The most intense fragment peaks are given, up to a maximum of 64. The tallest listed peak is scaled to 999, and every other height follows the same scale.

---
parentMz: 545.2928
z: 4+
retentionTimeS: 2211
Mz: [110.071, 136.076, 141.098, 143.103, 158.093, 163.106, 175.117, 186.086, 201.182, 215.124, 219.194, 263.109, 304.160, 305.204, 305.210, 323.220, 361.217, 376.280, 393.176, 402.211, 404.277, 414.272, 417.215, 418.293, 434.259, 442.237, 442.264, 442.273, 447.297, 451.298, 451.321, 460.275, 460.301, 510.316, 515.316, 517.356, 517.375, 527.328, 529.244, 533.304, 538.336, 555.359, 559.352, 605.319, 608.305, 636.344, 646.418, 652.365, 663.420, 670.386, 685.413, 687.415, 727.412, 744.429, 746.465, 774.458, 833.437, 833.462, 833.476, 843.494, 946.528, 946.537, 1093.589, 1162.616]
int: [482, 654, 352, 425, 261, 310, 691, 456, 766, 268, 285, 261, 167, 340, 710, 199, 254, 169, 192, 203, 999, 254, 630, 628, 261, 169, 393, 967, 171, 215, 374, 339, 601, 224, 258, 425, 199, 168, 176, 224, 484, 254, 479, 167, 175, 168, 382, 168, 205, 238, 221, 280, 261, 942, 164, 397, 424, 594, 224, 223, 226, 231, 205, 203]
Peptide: [iTRAQ8plex]-HLYDLFNQVGQVVSVR (very high, 99%)
Mods: an iTRAQ 8-plex tag on the N-terminus | Molecular formula: C92[13C]7H156N27[15N]O27 | Cleavages seen: 12 of 15 | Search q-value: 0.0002 | Residues the ladder does not order: Y3-D4, N7-Q8, S14-V15
Peaks accounted for: 442.27: b1, 744.43: y7, 305.21: whole tag, 175.12: y1, 136.08: Imm-Y, 417.22: b4++, 110.07: Imm-H, 559.35: y5, 833.44: b4, 460.28: y4, 687.42: y6, 158.09: y1-NH3, 727.41: y7-NH3, 555.36: b2, 361.22: y3, 414.27: a1, 670.39: y6-NH3, 946.53: b5, 843.49: y8, 1093.59: b6, 608.31: y11-NH3++

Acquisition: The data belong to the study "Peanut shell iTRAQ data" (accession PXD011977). The sample comes from Arachis hypogaea. Conditions of this sample: run type: fraction series; material: shell; extract: high-pH reversed-phase peptide fraction; itraq channels: mixed treatment conditions. Enzyme: trypsin. Spectra were acquired on TripleTOF 5600.